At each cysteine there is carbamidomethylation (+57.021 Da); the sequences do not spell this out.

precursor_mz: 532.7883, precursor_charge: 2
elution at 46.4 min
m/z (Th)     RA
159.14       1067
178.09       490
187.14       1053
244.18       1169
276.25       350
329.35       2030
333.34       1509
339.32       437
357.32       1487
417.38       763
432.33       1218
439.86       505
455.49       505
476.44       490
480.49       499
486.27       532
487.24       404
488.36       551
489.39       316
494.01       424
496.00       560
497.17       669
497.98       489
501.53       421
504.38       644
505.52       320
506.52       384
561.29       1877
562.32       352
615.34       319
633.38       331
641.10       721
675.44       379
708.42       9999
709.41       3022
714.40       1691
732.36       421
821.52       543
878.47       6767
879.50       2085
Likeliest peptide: SVGIFEVGTR
Posterior probability: 0.99
Monoisotopic mass: 1063.5662 Da; Mass error: -3.9 ppm; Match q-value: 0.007; Protein: Glutamate / aspartate ABC transporter-periplasmic binding protein (gltI, Q88NY2); Residues: 124-133; Taxon: Pseudomonas putida; Observed mass: 1063.562 Da; Cleavage: one end was not made by the enzyme; Order taken from the database: S1-V2, T9-R10
Assigned peaks: y6+ 708.42 | y8+ 878.47 | y6+ isotope 709.41 | y8+ isotope 879.50 | a4+ 329.35 | y5+ 561.29 | b7-H2O+ 714.40 | y3+ 333.34 | b4+ 357.32 | y4+ 432.33 | b3+ 244.18 | a2+ 159.14 | b2+ 187.14 | b5+ 504.38 | y7+ 821.52 | b5-H2O+ 486.27 | y8++ 439.86 | a5+ 476.44 | b4-H2O+ 339.32 | b7+ 732.36 | y5+ isotope 562.32 | y2+ 276.25 | b6+ 633.38 | b6-H2O+ 615.34

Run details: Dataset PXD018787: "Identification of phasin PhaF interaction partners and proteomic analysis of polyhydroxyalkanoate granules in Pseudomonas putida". This sample is of Pseudomonas putida KT2440 origin. Sample conditions: strain: KT2440; material: PHA granules; medium: M63 nitrogen-limited minimal medium with 15 mM sodium octanoate; time: 24 hours; extract: sucrose gradient granule isolation. Digestion enzyme: trypsin. MS/MS on LTQ Orbitrap Velos, fragmentation by CID. MS2 resolution: low (0.5 m/z tolerance).